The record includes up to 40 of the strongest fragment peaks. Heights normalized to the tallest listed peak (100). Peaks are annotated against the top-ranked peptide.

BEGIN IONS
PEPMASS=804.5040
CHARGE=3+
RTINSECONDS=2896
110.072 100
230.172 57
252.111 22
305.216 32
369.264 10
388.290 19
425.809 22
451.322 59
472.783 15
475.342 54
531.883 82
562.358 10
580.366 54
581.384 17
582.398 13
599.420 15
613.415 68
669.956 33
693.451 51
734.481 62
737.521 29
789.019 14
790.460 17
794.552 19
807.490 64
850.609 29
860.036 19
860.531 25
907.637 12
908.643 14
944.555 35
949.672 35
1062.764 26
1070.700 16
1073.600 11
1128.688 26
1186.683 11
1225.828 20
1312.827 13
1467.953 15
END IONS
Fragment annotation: 451.322 is y1 | 580.366 is y2 | 693.451 is y3 | 807.490 is y4 | 944.555 is y5 | 472.783 is y5^2+ | 1073.600 is y6 | 1186.683 is y7 | 737.521 is b1 | 369.264 is b1^2+ | 850.609 is b2 | 425.809 is b2^2+ | 949.672 is b3 | 475.342 is b3^2+ | 1062.764 is b4 | 531.883 is b4^2+ | 1225.828 is b5 | 613.415 is b5^2+ | 669.956 is b6^2+ | 1467.953 is b7 | 734.481 is b7^2+ | 860.036 is b9^2+ | 562.358 is y2-18 | 790.460 is y4-17 | 252.111 is internal-HN | 110.072 is Imm-H | 305.216 is whole tag | 860.531 is b9^2+ isotope
Candidate sequences:
1. [+304.2071]-K[+304.2071]LVLYLEHNLEK[+304.2071] 0.99
Modified residues: a TMTpro tag on the N-terminus, a TMTpro tag on K1 and a TMTpro tag on K12 | Elemental formula: C94[13C]21H190N20[15N]6O28 | Theoretical neutral mass: 2410.4770 Da | Mass error: +5.5 ppm | Share of listed intensity explained: 81% | Bonds covered: 11 of 11 | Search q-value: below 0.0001 | Source protein: Prosaposin (Psap, Q61207) | Taxon: Mus musculus

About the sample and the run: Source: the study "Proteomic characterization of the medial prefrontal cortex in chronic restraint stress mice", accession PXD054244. Species sampled: Mus musculus. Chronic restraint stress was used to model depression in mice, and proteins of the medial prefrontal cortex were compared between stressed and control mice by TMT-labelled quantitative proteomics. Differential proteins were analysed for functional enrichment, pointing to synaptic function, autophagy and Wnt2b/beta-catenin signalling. Conditions of this sample: material: medial prefrontal cortex. Peptides were produced with trypsin as the protease. The peptides were measured on Orbitrap Fusion Lumos.